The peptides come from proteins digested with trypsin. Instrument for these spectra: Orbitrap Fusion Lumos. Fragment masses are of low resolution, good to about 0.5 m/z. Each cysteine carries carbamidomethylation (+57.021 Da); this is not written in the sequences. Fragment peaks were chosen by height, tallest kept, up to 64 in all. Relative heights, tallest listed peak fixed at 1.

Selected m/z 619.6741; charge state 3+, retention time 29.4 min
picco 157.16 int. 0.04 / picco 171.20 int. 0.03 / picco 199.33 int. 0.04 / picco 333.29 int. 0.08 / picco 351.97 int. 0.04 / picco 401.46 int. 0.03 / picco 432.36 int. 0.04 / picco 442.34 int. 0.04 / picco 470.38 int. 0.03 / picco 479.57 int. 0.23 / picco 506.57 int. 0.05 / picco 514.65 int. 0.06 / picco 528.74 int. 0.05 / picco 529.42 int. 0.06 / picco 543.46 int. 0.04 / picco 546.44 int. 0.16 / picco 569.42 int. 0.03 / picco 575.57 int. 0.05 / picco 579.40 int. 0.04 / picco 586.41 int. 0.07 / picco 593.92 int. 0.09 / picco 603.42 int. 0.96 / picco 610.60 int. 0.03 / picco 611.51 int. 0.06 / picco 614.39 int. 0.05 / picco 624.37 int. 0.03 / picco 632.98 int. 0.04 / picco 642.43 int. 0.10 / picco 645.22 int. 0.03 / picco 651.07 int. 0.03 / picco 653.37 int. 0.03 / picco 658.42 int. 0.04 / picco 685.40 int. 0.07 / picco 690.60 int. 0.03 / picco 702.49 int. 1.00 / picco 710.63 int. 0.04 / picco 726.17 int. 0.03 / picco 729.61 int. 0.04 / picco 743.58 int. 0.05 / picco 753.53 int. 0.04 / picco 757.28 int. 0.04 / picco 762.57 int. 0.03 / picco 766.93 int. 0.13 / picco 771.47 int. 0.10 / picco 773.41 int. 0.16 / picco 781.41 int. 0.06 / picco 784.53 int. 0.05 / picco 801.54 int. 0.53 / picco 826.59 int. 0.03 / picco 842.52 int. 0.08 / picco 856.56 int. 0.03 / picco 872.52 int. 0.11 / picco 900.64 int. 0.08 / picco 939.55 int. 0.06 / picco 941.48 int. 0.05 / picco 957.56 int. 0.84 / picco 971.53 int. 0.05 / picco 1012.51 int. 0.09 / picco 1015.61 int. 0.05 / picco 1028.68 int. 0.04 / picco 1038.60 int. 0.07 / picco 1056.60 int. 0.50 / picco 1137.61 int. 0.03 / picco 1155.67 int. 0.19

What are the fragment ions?
333.29: y3+; 432.36: y4+; 442.34: b4+; 479.57: b9++; 543.46: b5+; 546.44: y5+; 586.41: y6-NH3+; 603.42: y6+; 642.43: b6+; 685.40: y7-NH3+; 702.49: y7+; 753.53: b7-H2O+; 771.47: b7+; 784.53: y8-NH3+; 801.54: y8+; 842.52: b8+; 900.64: y9+; 939.55: b9-H2O+; 957.56: b9+; 1015.61: y10+; 1038.60: b10-H2O+; 1056.60: b10+; 1155.67: b11+

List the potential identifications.
AIKETVEADVVVGNVGTR [almost certain]

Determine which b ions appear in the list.
b4, b5, b6, b7, b8, b9, b10 and b11.

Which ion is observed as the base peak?
m/z 702.49 is y7+: the last 7 residues (VGNVGTR), charge 1+.